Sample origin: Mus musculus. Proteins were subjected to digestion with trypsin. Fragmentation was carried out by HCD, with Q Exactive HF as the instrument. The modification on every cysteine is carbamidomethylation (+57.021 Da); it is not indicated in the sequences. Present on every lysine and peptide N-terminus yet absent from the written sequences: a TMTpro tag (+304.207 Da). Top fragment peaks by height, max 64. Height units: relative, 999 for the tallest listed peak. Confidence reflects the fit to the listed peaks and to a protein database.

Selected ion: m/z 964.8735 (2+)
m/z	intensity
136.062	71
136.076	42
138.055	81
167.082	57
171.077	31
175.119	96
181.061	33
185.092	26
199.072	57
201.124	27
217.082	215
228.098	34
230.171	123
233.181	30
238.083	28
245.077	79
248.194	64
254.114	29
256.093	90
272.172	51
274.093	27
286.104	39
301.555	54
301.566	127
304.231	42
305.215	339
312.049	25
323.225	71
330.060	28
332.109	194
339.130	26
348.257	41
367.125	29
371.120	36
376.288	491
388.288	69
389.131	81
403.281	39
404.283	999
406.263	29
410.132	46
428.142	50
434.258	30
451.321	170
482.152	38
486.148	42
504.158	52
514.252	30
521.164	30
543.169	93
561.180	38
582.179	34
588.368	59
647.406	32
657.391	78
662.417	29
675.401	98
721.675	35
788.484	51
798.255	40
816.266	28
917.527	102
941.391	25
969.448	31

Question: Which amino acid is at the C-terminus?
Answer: Aspartate, i.e. D.

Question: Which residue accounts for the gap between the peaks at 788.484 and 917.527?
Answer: A gap of 129.043 fits glutamate (E), residue mass 129.043.

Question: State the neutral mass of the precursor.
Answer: 1927.732 Da, obtained as 2 × (m/z − 1.00728).

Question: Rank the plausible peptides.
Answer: VPSSLEGS[Phospho]EGDGDT[Phospho]D
Posterior probability: 99%
Alternatives: -

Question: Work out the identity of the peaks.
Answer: 167.082: internal PS-H2O, 185.092: internal PS, 201.124: internal SL, 217.082: y2-H3PO4, 305.215: cleaved tag, 332.109: y3-H3PO4, 376.288: a1, 389.131: y4-H3PO4, 404.283: b1, 504.158: y5-H3PO4, 514.252: internal PSSLE, 561.180: y6-H3PO4, 588.368: b3, 647.406: a4, 657.391: b4-H2O, 675.401: b4, 788.484: b5, 917.527: b6